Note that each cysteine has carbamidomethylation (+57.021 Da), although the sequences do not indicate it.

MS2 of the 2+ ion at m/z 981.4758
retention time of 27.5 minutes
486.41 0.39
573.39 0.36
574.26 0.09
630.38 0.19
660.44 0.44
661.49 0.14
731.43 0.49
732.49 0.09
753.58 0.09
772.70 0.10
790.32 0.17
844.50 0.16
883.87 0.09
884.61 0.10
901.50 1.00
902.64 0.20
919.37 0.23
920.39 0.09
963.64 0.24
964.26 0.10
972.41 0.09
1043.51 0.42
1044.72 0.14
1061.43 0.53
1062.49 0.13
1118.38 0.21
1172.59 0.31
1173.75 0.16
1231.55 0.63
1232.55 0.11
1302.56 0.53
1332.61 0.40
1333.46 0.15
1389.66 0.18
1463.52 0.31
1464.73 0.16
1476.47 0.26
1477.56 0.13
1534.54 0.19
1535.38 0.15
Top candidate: AKVEAMCEAAGLASSPNGAK
Chance of being right: 0.99
Alternative assignments: none close
Modified residues: only the fixed ones
Monoisotopic mass: 1960.9346 Da
Precursor mass error: +1.2 ppm
Intensity explained: 88%
Cleavages seen: 11 of 19
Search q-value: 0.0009
Order not shown by the fragments: A1-E4, P16-K20
Assigned peaks:
y10+	901.50
b12+	1231.55
b10+	1061.43
b13+	1302.56
y8+	731.43
y7+	660.44
y12+	1043.51
y14+	1332.61
y5+	486.41
y6+	573.39
y15+	1463.52
y13+	1172.59
b15+	1476.47
b8+	919.37
b11+	1118.38
y10+ isotope	902.64
b6+	630.38
y16+	1534.54
b14+	1389.66
b7+	790.32
y9+	844.50
y13+ isotope	1173.75
y16+ isotope	1535.38
y14+ isotope	1333.46
y7+ isotope	661.49
b15+ isotope	1477.56
b10+ isotope	1062.49
b12+ isotope	1232.55
y6+ isotope	574.26
b8+ isotope	920.39

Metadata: Sample details: organism: Thraustochytrium sp; strain: ATCC 26185; material: cells; treatment: NaCl 0 g/L. Proteolysis: trypsin. Fragmentation technique: CID. Fragment masses are of low resolution, good to about 0.5 m/z.